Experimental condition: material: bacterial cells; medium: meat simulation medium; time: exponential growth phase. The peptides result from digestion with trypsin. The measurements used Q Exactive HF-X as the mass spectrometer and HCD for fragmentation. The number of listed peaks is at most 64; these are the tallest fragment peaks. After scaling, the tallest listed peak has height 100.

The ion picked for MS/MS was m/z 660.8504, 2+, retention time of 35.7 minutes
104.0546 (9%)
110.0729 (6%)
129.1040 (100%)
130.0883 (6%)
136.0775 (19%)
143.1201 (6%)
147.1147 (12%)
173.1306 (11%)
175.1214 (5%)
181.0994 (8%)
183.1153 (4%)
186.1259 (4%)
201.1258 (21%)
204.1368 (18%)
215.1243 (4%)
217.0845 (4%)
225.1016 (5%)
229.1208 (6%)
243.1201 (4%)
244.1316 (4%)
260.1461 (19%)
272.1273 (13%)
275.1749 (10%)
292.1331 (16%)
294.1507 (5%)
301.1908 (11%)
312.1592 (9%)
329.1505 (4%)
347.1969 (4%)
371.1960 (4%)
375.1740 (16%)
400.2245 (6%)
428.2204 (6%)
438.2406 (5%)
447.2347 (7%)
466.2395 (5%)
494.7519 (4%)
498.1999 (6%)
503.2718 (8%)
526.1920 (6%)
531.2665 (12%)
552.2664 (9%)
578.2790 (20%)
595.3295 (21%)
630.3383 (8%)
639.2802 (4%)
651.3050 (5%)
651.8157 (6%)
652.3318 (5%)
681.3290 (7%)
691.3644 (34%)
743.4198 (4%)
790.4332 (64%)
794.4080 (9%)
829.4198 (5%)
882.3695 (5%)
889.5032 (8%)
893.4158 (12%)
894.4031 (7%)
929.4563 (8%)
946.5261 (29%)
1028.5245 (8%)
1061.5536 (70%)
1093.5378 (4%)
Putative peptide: MKDGVVIMNASR
Reliability: 0.99
Calculated mass: 1319.6690 Da | Mass error: +13.1 ppm | Bonds covered: 9 of 11 | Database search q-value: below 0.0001 | Observed mass: 1319.686 Da | Residues the ladder does not order: N9-S11
Fragment ions: 104.0546 imm(M); 175.1214 y1; 243.1201 b2-NH3; 244.1316 internal-KD; 260.1461 b2; 272.1273 internal-DGV; 371.1960 internal-DGVV; 375.1740 b3; 400.2245 internal-KDGV; 447.2347 y4; 503.2718 a5; 531.2665 b5; 578.2790 y5; 595.3295 y11²⁺; 630.3383 b6; 652.3318 parent-NH3²⁺; 691.3644 y6; 743.4198 b7; 790.4332 y7; 889.5032 y8; 946.5261 y9; 1061.5536 y10